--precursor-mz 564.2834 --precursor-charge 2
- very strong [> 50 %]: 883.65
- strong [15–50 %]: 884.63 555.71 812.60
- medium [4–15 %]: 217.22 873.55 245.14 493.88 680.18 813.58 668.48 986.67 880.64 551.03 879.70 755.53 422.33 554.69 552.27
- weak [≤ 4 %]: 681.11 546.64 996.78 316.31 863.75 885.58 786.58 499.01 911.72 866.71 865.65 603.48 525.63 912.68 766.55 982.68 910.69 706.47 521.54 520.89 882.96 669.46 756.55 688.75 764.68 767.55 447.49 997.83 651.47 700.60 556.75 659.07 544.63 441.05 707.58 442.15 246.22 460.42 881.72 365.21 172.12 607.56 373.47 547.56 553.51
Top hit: MIAGSFVGSMK
Probability correct: 99%
Could also be: none
Chemical formula: C49H82N12O14S2
Error: +0.7 ppm
Matched intensity: 65%
Backbone bonds with an ion: 7 of 10
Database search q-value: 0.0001
Species: Selaginella moellendorffii
Order taken from the database: G8-K11
Fragment ions: 883.65 [y9], 884.63 [y9 13C], 555.71 [precursor-H2O^2+], 812.60 [y8], 217.22 [a2], 245.14 [b2], 813.58 [y8 13C], 668.48 [y6], 755.53 [y7], 422.33 [y4], 996.78 [y10], 316.31 [b3], 499.01 [y10^2+], 865.65 [y9-H2O], 706.47 [b7], 521.54 [y5], 669.46 [y6 13C], 756.55 [y7 13C], 997.83 [y10 13C]

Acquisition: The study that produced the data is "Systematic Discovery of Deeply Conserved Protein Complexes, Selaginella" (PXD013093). Organism: Selaginella moellendorffii. Conditions of this sample: run type: fraction series; material: green tissue; extract: native protein extract, size exclusion chromatography; fraction: SEC fraction 26. The peptides come from proteins digested with trypsin. The data come from Orbitrap Fusion Lumos. Expect fragment mass errors of up to 0.5 m/z.